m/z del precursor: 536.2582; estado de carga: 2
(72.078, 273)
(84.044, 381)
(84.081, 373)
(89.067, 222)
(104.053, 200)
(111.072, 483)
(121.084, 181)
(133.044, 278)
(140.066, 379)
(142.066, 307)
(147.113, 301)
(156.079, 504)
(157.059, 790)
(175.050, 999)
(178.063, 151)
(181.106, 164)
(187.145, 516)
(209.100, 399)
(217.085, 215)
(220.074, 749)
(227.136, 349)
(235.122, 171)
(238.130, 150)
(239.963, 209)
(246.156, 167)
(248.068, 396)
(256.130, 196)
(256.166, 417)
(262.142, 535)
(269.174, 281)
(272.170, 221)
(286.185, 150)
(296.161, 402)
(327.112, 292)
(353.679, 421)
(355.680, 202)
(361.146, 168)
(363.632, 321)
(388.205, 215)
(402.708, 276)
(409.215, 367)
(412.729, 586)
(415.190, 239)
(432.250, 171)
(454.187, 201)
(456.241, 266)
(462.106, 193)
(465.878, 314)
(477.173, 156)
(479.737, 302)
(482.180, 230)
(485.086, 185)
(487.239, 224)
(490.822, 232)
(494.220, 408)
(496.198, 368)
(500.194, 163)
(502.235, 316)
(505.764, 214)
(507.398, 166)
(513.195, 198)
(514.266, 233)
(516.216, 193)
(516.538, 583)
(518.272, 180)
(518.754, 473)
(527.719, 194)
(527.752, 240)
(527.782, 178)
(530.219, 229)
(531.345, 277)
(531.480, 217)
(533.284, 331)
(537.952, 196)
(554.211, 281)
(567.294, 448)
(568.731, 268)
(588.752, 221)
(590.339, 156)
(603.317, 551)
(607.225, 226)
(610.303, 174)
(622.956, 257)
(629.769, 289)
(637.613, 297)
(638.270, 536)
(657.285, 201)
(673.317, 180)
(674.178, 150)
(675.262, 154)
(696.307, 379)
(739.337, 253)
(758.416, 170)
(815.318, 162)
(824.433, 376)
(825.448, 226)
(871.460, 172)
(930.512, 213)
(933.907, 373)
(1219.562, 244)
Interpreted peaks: none made
Putative IDs: no reliable match

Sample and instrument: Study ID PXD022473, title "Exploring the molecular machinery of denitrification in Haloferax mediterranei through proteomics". Sampled organism(s): Haloferax mediterranei ATCC 33500. The sample: strain: R-4 (ATCC 33500); material: membrane fraction (detergent micelles); genotype: wild type; treatment: anaerobic with 50 mM nitrate (denitrifying); time: 6 days anaerobic incubation; medium: 20% salt water with 0.5% yeast extract; extract: Triton X-100 solubilised membrane proteins; method: reversed-phase peptide LC, positive ESI QTOF, Auto MS/MS. The peptides result from digestion with trypsin. Fragmentation by CID.